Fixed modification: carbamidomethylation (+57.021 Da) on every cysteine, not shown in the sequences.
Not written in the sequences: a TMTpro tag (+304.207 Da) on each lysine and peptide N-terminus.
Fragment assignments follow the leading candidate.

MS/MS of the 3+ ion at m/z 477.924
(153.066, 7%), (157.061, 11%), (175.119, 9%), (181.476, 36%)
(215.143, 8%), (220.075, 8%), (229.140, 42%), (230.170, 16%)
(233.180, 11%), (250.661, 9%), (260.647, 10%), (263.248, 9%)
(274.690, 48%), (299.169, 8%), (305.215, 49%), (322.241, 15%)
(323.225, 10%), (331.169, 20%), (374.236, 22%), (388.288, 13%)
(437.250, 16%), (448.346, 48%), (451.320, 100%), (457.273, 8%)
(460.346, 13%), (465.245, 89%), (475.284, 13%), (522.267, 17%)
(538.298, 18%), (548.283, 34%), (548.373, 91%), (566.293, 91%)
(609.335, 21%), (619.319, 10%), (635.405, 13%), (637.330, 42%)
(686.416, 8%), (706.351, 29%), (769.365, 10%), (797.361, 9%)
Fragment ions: 274.690 -> y2 2+ | 305.215 -> intact tag | 437.250 -> a1 | 451.320 -> y1 | 465.245 -> b1 | 538.298 -> a2 | 548.283 -> b2-H2O | 548.373 -> y2 | 566.293 -> b2 | 609.335 -> a3 | 619.319 -> b3-H2O | 635.405 -> y3 | 637.330 -> b3 | 769.365 -> a4 | 797.361 -> b4
Interpretation: CTACSPK
Estimated probability: 99%
Alternatives: none
Modifications: only the fixed ones | Matched intensity: 62% | Source protein: Ubiquitin-like modifier-activating enzyme ATG7 (Atg7, Q9D906) | Stretches of unproven order: none

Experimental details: Organisms in this study: Homo sapiens and Mus musculus. Experimental condition: run type: fraction series; material: hippocampus; tmt channels: wild type and Crbn knockout mice (4 each); fraction: 10. Protease used: trypsin. Note that the data were acquired on Orbitrap Eclipse with HCD fragmentation.